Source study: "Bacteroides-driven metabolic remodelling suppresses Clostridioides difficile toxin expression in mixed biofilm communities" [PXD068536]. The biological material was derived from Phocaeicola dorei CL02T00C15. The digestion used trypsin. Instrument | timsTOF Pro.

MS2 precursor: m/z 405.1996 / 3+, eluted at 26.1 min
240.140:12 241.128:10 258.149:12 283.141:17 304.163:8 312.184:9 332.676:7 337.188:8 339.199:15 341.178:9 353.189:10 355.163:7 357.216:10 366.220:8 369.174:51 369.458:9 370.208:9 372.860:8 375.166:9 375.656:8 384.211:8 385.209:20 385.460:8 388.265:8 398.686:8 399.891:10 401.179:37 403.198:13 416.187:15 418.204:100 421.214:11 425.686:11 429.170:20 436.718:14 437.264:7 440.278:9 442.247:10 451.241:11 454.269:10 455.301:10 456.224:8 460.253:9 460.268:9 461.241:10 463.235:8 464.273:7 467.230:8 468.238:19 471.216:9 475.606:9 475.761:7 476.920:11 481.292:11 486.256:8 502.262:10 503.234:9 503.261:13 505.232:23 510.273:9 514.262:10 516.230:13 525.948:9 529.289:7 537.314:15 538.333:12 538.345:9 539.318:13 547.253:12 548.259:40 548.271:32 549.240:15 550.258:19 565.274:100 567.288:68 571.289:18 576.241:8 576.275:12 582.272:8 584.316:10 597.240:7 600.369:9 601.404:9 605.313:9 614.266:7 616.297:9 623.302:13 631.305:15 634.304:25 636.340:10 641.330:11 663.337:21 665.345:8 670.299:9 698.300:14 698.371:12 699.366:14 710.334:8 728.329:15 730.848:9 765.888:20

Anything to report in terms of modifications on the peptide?
No, there is none to report.

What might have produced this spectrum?
1. EKEVYFNER (99%)

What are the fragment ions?
b2: 258.149
y4(2+): 283.141
y2: 304.163
internal KEV: 357.216
b3-H2O: 369.174
y3-NH3: 401.179
y3: 418.204
b4: 486.256
y4: 565.274
b5-H2O: 631.305
y5-H2O: 710.334
y5: 728.329